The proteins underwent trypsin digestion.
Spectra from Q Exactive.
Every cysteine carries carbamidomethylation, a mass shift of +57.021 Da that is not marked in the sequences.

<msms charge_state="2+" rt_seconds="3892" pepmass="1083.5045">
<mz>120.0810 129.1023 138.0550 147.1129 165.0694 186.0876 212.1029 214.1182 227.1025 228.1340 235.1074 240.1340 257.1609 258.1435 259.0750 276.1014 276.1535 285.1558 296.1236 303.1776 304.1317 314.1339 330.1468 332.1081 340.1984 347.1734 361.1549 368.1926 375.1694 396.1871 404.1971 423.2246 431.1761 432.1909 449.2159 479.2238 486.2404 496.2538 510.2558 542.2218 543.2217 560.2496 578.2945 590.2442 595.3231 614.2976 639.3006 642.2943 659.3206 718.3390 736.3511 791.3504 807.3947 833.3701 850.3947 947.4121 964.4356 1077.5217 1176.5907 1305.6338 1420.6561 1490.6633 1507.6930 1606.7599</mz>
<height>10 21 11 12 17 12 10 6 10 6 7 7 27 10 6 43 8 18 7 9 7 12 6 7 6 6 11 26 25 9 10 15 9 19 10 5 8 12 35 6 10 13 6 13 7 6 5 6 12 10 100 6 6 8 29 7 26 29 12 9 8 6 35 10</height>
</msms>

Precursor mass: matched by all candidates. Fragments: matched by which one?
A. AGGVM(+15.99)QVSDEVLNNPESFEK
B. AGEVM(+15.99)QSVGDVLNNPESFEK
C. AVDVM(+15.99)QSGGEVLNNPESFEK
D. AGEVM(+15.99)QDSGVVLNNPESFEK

It is A, AGGVM(+15.99)QVSDEVLNNPESFEK. Matches (b and y ions) = 19 for A, 10 for B, 11 for C and 10 for D.

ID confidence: 0.99
Ion assignments:
immonium F	120.08
y1-18	129.10
y1	147.11
b3	186.09
internal NP	212.10
internal GGV	214.12
internal PE	227.10
internal QV	228.13
internal SF	235.11
a4	257.16
y2-18	258.14
internal M(+15.99)Q	276.10
y2	276.15
b4	285.16
internal PES-18	296.12
internal GVM(+15.99)	304.13
internal PES	314.13
internal SDE	332.11
internal GGVM(+15.99)	361.15
b5-64	368.19
internal VM(+15.99)Q	375.17
a5	404.20
y3	423.22
internal VSDE	431.18
b5	432.19
b6-64	496.25
y4	510.26
b6-17	543.22
b6	560.25
internal PESFE	590.24
b7-64	595.32
y5	639.30
b7-17	642.29
b7	659.32
y6-18	718.34
y6	736.35
y7-17	833.37
y7	850.39
y8-17	947.41
y8	964.44
y9	1077.52
y10	1176.59
y11	1305.63
y12	1420.66
y13-17	1490.66
y13	1507.69
y14	1606.76